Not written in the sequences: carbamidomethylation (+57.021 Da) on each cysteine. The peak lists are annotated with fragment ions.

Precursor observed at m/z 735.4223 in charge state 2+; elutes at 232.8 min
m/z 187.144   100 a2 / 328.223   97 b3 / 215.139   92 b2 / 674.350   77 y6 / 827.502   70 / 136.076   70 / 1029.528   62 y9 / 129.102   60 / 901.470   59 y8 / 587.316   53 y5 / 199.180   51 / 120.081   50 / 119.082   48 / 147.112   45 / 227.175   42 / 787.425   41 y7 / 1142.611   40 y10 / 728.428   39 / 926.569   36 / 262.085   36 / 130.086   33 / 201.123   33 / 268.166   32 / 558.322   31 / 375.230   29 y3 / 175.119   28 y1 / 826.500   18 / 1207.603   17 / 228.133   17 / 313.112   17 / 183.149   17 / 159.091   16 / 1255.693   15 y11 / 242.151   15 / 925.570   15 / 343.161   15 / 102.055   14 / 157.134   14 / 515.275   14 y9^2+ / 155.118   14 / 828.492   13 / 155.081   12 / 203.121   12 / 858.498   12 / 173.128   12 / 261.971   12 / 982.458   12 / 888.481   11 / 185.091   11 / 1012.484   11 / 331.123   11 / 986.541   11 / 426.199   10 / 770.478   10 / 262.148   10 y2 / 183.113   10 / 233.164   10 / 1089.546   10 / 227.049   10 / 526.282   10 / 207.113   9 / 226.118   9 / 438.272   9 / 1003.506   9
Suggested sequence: TILIQNLSPDISR - 0.99
Modified residues: none; Chemical formula: C64H112N18O21; Calculated monoisotopic mass: 1468.8249 Da; Bond coverage: 10 of 12; Neutral mass: 1468.830 Da; Order not shown by the fragments: T1-I2, P9-D10

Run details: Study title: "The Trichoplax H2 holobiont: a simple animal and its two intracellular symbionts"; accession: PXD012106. Organism(s): Trichoplax sp. H2. Conditions of this sample: material: whole animals. The proteins had been digested by trypsin. Instrument and fragmentation method: Q Exactive, HCD.